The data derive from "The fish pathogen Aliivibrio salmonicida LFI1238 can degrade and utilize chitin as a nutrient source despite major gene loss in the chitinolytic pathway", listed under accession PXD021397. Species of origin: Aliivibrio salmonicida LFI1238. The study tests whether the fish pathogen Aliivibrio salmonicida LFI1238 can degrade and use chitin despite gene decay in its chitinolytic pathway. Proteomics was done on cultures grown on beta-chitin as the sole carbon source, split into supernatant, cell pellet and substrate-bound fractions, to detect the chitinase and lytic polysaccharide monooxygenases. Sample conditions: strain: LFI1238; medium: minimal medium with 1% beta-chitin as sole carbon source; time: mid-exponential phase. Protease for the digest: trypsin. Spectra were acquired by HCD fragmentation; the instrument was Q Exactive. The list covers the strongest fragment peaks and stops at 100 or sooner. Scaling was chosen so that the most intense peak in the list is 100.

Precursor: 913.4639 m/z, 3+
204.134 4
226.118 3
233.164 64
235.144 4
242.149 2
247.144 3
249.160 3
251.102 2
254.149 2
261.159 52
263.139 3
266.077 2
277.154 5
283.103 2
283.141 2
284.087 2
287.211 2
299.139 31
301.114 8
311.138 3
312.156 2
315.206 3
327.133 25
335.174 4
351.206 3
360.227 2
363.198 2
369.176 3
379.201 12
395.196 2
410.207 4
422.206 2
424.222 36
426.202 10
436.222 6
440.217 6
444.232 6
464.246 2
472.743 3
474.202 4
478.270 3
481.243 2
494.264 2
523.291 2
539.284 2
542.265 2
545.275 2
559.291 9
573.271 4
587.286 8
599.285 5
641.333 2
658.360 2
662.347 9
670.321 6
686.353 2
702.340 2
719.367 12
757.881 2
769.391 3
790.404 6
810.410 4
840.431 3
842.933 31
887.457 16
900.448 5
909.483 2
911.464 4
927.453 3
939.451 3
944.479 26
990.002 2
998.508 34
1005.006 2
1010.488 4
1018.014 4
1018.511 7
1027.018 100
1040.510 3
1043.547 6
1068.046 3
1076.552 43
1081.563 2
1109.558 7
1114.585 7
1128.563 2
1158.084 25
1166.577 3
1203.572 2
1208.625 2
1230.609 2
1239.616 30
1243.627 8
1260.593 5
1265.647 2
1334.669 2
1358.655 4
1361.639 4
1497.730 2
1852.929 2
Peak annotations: 363.198 (y(3) +STR); 464.246 (y(4) +T); 662.347 (y(6) +PT); 719.367 (y(7) +G); 790.404 (y(8) +A); 887.457 (y(9) +P); 444.232 (y(9)++); 944.479 (y(10) +G); 472.743 (y(10)++); 1043.547 (y(11) +V); 1114.585 (y(12) +A); 1243.627 (y(13) +E); 1358.655 (y(14) +D); 757.881 (y(15)++ +R); 842.933 (y(17)++ +AV); 900.448 (y(18)++ +D); 998.508 (y(20)++ +PV); 1027.018 (y(21)++ +G); 1076.552 (y(22)++ +V); 1158.084 (y(23)++ +Y); 1239.616 (y(24)++ +Y); 261.159 (b(2) +FI); 424.222 (b(3) +Y); 587.286 (b(4) +Y); 686.353 (b(5) +V); 840.431 (b(7) +GP); 702.340 (y(7)-NH3); 927.453 (y(10)-NH3); 1497.730 (y(15)-NH3); 990.002 (y(20)-NH3++); 1018.014 (y(21)-H2O++); 1018.511 (y(21)-NH3++); 1068.046 (y(22)-NH3++); 1230.609 (y(24)-H2O++); 233.164 (a(2)); 559.291 (a(4)); 658.360 (a(5)); 226.118 (internal GPA); 235.144 (internal YV-CO); 249.160 (internal IY-CO); 254.149 (internal VGP); 263.139 (internal YV); 277.154 (internal IY); 283.141 (internal GPAG); 299.139 (internal YY-CO); 312.156 (internal PVD); 327.133 (internal YY); 369.176 (internal GPVD); 426.202 (internal YYV); 440.217 (internal IYY); 539.284 (internal IYYV)
Interpretation: FIYYVGPVDAVRDEAVGPAGPTTSTR (confidence 0.99)
Cleavages seen: 20 of 25 | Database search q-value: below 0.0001 | Organism: Aliivibrio salmonicida | Measured neutral mass: 2737.370 Da
Probable co-eluting peptide: NADYTGYEAAVAYTMGK [z=2] - 204.134 (y(2)); 301.114 (b(3)); 335.174 (y(3)); 436.222 (y(4)); 599.285 (y(5)); 670.321 (y(6)); 769.391 (y(7)); 911.464 (y(9)); 1040.510 (y(10)); 1203.572 (y(11)); 1260.593 (y(12)); 1361.639 (y(13))